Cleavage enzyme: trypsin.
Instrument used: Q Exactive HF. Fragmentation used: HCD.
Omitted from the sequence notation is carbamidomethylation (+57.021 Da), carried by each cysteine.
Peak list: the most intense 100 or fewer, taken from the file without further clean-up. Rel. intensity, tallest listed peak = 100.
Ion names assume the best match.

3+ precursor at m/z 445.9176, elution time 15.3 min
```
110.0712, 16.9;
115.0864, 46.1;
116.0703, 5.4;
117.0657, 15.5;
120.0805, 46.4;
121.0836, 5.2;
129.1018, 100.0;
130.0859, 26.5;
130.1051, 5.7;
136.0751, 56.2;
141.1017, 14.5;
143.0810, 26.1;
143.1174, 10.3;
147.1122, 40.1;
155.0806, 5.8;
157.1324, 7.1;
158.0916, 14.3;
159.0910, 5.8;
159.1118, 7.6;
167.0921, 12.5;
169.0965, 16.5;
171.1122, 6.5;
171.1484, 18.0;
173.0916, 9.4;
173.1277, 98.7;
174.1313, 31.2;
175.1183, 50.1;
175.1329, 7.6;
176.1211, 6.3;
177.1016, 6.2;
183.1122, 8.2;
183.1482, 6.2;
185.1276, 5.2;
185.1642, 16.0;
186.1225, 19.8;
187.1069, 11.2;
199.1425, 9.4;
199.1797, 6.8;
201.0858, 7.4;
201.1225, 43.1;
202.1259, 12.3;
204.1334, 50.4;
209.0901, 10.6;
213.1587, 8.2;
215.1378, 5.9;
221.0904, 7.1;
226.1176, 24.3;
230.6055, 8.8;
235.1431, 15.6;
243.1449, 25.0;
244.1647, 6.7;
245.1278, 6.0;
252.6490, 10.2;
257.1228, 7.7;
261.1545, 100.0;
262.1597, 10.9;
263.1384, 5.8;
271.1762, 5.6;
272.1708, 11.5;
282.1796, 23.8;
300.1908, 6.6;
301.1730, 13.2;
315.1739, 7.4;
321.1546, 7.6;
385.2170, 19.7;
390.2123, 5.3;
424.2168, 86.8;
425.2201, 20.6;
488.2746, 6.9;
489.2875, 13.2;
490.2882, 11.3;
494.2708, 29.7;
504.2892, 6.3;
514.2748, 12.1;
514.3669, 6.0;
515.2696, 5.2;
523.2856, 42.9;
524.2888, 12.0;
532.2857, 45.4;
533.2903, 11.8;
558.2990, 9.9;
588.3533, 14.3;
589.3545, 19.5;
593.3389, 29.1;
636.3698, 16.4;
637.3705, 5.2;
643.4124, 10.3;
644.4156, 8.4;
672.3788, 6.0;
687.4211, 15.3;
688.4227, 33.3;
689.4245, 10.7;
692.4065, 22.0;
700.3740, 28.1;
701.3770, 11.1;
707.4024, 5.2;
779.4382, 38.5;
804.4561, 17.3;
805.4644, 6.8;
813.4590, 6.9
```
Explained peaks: 147.1122 [y1 +K], 204.1334 [y2 +G], 261.1545 [y3 +G], 424.2168 [y4 +Y], 523.2856 [y5 +V], 636.3698 [y6 +I], 707.4024 [y7 +A], 804.4561 [y8 +P], 143.0810 [b2 +AA], 257.1228 [b3 +N], 385.2170 [b4 +K], 532.2857 [b5 +F], 315.1739 [b6++ +P], 700.3740 [b7 +A], 813.4590 [b8 +I], 129.1018 [y1-H2O], 130.0859 [y1-NH3], 186.1225 [y2-H2O], 187.1069 [y2-NH3], 243.1449 [y3-H2O], 514.2748 [b5-H2O], 558.2990 [b11-NH3++], 115.0864 [a2], 504.2892 [a5], 672.3788 [a7], 141.1017 [internal-PA-CO], 157.1324 [internal-AI-CO], 169.0965 [internal-PA], 185.1276 [internal-AI], 185.1642 [internal-IV-CO], 213.1587 [internal-IV], 221.0904 [internal-YG], 235.1431 [internal-VY-CO], 245.1278 [internal-FP], 263.1384 [internal-VY], 282.1796 [internal-PAI], 390.2123 [internal-NKF], 120.0805 [Imm-F], 136.0751 [Imm-Y], 121.0836 [Imm-F M+1], 130.1051 [y1-H2O M+1], 262.1597 [y3 M+1], 425.2201 [y4 M+1], 524.2888 [y5 M+1], 533.2903 [b5 M+1], 637.3705 [y6 M+1], 701.3770 [b7 M+1], 805.4644 [y8 M+1]
Possible sequences: {"AANKFPAIVYGGK": 0.99}
Formula: C63H98N16O16; Share of listed intensity explained: 57%; Bonds covered: 11 of 12; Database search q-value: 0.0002